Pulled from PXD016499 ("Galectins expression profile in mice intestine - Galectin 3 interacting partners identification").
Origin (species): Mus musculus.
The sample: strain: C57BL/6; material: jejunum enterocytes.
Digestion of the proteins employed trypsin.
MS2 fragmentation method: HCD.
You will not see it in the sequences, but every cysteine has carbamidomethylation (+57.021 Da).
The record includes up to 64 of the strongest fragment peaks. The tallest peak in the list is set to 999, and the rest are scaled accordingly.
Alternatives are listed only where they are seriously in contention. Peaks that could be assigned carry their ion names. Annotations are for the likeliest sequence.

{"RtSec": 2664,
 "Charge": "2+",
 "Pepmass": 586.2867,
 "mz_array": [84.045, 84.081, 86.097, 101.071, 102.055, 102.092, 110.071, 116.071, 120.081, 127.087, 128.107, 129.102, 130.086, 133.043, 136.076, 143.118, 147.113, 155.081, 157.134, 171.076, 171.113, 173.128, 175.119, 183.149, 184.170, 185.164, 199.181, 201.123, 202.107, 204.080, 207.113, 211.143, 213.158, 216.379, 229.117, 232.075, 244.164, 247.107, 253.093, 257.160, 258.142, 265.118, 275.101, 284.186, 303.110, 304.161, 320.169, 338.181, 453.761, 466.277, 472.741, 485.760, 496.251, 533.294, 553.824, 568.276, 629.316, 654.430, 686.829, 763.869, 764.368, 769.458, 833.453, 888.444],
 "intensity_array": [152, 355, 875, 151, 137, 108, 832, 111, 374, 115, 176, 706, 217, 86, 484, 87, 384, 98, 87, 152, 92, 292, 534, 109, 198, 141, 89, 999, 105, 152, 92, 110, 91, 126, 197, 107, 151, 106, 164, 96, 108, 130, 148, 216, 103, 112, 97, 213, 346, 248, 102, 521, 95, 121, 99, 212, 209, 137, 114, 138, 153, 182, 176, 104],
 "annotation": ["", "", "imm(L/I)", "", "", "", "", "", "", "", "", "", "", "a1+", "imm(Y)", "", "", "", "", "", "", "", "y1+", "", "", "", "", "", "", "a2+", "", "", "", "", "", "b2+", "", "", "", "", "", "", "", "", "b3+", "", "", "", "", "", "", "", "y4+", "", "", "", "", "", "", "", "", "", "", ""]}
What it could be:
- CAAM(+15.99)LIYGTR, 45%